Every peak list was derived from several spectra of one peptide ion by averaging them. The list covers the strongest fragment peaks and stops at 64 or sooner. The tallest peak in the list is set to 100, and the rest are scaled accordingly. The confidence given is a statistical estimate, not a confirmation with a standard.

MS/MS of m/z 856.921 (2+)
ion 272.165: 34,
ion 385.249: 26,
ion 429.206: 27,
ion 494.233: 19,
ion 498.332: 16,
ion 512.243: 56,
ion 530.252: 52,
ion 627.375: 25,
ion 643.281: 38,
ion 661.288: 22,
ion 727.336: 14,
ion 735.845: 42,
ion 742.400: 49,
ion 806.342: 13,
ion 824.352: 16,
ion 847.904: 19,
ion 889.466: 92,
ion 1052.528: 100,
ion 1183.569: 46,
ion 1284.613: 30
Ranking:
1) EIWTMYFDELLPR: secure
PTMs: none
Chemical formula: C81H117N17O22S
Monoisotopic mass: 1711.8280 Da
Explained intensity: 97%
Bonds covered: 10 of 12
Order taken from the database: E1-I2, P12-R13
Fragment assignments: 272.165: y2, 385.249: y3, 498.332: y4, 627.375: y5, 742.400: y6, 889.466: y7, 1052.528: y8, 1183.569: y9, 1284.613: y10, 735.845: y11(2+), 429.206: b3, 530.252: b4, 661.288: b5, 824.352: b6, 727.336: y11-NH3(2+), 512.243: b4-H2O, 643.281: b5-H2O, 806.342: b6-H2O, 847.904: p-H2O(2+)

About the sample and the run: Sample species: Zea mays. Dissociation method: CID.